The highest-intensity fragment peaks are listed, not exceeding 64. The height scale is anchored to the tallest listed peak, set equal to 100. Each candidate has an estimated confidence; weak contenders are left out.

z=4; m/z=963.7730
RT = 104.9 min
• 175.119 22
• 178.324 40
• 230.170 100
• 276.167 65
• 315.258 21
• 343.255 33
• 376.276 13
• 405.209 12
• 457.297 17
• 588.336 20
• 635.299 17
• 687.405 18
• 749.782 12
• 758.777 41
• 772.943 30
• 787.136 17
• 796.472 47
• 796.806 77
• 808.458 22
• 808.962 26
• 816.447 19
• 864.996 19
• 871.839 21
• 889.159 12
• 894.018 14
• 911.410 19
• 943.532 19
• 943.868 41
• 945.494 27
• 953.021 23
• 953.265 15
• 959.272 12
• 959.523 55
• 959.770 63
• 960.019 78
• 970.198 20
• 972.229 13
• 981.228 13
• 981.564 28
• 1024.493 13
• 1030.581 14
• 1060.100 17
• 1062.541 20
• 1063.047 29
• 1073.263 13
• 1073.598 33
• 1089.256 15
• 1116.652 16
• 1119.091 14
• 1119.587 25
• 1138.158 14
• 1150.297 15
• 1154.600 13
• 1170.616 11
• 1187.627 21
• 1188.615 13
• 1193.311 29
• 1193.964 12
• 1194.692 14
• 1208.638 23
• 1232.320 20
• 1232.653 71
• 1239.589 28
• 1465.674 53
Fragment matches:
175.12 y1+
276.17 y2+
405.21 y3+
635.30 y5+
911.41 y7+
1024.49 y8+
1239.59 y10+
1465.67 y12+
1062.54 y16++
1119.09 y17++
1154.60 y18++
889.16 y19+++
1170.62 y26+++
343.26 b1+
457.30 b2+
588.34 b3+
687.41 b4+
816.45 b5+
945.49 b6+
1187.63 b8+
772.94 b9++
808.46 b10++
865.00 b11++
758.78 b14+++
796.47 b15+++
871.84 b17+++
943.53 b19+++
981.23 b20+++
1073.26 b22+++
315.26 a1+
959.27 precursor-H2O++++
959.52 precursor-NH3++++
230.17 intact tag
796.81 b15+++ iso1
808.96 b10++ iso1
943.87 b19+++ iso1
959.77 precursor-NH3++++ iso1
960.02 precursor-NH3++++ iso2
981.56 b20+++ iso1
1063.05 y16++ iso1
1073.60 b22+++ iso1
1119.59 y17++ iso1
Candidate: [TMT6plex]-INMVEELEK[TMT6plex]ALGMK[TMT6plex]LPETNLFETEETR
Assignment confidence: 0.99
Chemical formula: C161[13C]12H286N37[15N]3O53S2 | Calculated monoisotopic mass: 3851.0669 Da | Share of listed intensity explained: 74% | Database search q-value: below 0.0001 | Protein match: Lysine--tRNA ligase (KARS1, Q15046) | Residues: 394-420 | Species: Homo sapiens | Precursor neutral mass: 3851.063 Da | Residues whose order the peaks leave open: L7-E8, G12-K14, P16-E17, T18-N19, F21-E22, T23-E24

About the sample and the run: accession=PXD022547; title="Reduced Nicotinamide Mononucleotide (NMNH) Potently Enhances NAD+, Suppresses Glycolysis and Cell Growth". This one is from Homo sapiens. Sample conditions: material: cultured cells. Protein digestion was performed with trypsin. For these measurements the instrument was Orbitrap Fusion Lumos and fragmentation was done by HCD.